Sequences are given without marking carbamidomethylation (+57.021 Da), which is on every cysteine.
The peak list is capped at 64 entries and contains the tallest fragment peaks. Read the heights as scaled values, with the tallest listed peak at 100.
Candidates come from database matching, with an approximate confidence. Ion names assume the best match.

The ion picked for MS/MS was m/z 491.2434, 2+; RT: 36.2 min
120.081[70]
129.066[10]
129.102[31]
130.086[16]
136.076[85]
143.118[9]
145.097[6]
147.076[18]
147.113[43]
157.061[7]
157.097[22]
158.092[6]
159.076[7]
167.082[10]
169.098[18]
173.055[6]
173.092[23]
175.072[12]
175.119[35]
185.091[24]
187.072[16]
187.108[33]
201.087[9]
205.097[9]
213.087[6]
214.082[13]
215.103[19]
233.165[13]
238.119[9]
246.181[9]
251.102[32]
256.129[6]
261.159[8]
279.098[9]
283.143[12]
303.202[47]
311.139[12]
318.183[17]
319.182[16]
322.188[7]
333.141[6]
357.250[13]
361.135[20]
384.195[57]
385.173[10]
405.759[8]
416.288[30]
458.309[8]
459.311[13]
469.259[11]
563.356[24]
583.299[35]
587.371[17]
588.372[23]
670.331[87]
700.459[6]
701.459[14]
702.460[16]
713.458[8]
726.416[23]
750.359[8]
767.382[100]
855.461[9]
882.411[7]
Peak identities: y1 at 175.119; y2 at 322.188; y3 at 469.259; y4 at 583.299; y5 at 670.331; y6 at 767.382; y6++ at 384.195; y7 at 882.411; b2 at 215.103; y1-NH3 at 158.092; y6-NH3 at 750.359; a2 at 187.108; Imm-F at 120.081
Proposed sequence: VDPSNFFR
Probability: 99%
Mods: none
Formula: C45H64N12O13
Calculated monoisotopic mass: 980.4716 Da
Precursor mass error: +0.7 ppm
Matched intensity: 36%
Cleavages seen: 7 of 7
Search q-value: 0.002
Neutral mass: 980.472 Da
Stretches of unproven order: none

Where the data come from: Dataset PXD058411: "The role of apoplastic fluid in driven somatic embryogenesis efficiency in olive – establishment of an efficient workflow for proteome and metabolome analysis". The biological source of the sample is Olea europaea subsp. europaea. Proteins were subjected to digestion with trypsin. What were the spectra measured on? Orbitrap Exploris 240.